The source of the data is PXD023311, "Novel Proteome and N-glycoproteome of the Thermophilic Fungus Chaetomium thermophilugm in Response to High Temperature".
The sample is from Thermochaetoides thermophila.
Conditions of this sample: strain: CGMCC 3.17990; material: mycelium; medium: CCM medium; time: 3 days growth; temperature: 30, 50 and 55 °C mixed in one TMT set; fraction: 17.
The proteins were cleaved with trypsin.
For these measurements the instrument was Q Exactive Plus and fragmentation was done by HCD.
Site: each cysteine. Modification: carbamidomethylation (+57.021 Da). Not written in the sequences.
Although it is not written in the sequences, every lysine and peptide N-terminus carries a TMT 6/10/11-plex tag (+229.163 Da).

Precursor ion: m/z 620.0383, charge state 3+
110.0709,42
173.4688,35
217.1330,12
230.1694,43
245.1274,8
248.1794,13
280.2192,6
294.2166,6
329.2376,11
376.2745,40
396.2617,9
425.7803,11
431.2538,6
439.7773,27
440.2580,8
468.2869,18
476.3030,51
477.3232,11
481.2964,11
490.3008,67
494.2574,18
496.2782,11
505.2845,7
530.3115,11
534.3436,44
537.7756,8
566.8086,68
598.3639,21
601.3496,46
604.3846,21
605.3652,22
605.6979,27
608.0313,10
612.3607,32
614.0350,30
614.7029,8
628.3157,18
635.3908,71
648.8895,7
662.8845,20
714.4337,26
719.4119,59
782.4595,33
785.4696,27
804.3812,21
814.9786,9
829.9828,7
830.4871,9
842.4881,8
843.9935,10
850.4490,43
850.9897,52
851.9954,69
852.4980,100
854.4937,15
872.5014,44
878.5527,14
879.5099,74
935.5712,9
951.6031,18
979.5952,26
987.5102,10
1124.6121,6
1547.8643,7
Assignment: KFGSTPFTGTK (prob. 0.99)
Calculated monoisotopic mass: 1857.0969 Da; Error: -2.0 ppm; Share of listed intensity explained: 37%; Precursor neutral mass: 1857.093 Da; Order not shown by the fragments: none
Peak assignments: {"230.17": "whole tag", "294.22": "b1++", "376.27": "y1", "396.26": "b3++", "431.25": "y6-H2O++", "439.78": "b4++", "440.26": "y6++", "477.32": "y2", "481.30": "b5-H2O++", "490.30": "b5++", "530.31": "b6-NH3++", "534.34": "y3", "612.36": "b7++", "614.04": "precursor-H2O+++", "635.39": "y4", "662.88": "b8++", "782.46": "y5", "878.55": "b4", "879.51": "y6", "951.60": "a5", "979.60": "b5", "1124.61": "y9"}